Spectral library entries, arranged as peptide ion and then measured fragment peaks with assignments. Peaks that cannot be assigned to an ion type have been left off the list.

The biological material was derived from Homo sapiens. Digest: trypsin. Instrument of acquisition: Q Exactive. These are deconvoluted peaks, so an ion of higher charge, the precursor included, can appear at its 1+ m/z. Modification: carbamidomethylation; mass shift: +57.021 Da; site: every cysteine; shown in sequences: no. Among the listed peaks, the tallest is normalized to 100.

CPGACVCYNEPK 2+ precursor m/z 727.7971
129.10/15 <y1-18>
133.04/53 <a1>
136.08/15 <immonium Y>
147.11/11 <y1>
226.15/15 <y2-18>
244.17/100 <y2>
315.11/55 <b3>
386.15/20 <b4>
487.25/13 <y4>
647.78/49 <y11(2+)>
810.34/49 <y6>
1069.43/26 <y8>
Confidence: firm, 99%